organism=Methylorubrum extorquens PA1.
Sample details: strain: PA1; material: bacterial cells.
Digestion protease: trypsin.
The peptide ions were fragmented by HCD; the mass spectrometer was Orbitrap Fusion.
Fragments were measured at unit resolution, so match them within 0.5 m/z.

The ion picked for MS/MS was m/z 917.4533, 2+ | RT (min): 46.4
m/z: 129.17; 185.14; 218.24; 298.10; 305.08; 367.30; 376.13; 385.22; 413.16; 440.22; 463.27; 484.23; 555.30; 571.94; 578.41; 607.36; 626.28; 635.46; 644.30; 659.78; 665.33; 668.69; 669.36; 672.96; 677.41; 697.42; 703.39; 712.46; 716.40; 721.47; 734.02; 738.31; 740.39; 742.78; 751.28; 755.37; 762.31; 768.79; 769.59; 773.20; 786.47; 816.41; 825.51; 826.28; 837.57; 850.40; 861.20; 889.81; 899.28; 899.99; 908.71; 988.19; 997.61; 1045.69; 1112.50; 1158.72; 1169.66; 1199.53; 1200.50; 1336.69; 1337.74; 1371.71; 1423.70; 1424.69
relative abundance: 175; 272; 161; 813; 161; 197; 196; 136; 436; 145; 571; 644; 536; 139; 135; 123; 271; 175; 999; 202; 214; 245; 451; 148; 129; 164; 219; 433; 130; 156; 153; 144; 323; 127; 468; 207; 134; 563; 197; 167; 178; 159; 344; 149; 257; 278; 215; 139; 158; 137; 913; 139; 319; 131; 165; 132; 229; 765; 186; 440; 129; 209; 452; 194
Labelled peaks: y2 +AK (218.24); y3 +S (305.08); y4 +A (376.13); y5 +S (463.27); y6 +D (578.41); y7 +S (665.33); y9 +GQ (850.40); y10 +F (997.61); y11 +D (1112.50); y12 +S (1199.53); y13 +H (1336.69); y14 +S (1423.70); y14^2 (712.46); y15^2 +L (768.79); y16^2 +L (825.51); y17^2 +A (861.20); b2 +IA (185.14); b3 +L (298.10); b6 +LSH (635.46); b8 +SD (837.57); b11 +FGQ (1169.66); b13 +SD (1371.71); y1-H2O (129.17); a6 (607.36); p-H2O^2 (908.71); y12+i (1200.50); y13+i (1337.74); y14+i (1424.69)
Suggested sequence: IALLSHSDFGQSDSASAK
Posterior probability: 99%
Modified residues: none; Calculated monoisotopic mass: 1832.8905 Da; Precursor error: +0.9 ppm; Matched intensity: 51%